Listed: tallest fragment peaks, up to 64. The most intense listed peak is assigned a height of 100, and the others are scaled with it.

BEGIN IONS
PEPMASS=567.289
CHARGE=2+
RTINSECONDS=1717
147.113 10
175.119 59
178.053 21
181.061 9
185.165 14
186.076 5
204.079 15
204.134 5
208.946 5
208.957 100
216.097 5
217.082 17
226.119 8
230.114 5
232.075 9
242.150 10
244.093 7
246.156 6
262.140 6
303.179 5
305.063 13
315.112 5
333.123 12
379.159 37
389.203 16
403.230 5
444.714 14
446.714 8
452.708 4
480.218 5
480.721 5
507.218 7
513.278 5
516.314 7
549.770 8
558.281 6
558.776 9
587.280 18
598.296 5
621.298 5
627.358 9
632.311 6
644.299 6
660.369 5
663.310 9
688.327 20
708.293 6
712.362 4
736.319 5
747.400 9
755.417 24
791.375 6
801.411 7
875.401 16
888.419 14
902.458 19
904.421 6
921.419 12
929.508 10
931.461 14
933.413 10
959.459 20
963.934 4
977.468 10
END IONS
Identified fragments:
mz,ion
175.119,y1
242.150,b2
303.179,y2
379.159,b3
446.714,y7++
507.218,b4
513.278,y4-NH3
558.281,parent-H2O++
558.776,parent-NH3++
627.358,y5
755.417,y6
875.401,y7-NH3
931.461,a8
959.459,b8
Top hit: LQDQPNIQR plus a sodium ion in place of a proton (+21.982 Da), site not determined - 90%
Protein: Pregnancy zone protein (Pzp, Q61838)

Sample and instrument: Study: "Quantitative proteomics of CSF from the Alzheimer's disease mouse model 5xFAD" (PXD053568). The sample derives from Mus musculus. Recorded for this sample: material: cerebrospinal fluid. Protease used: trypsin. Spectra were recorded on Q Exactive HF using HCD fragmentation.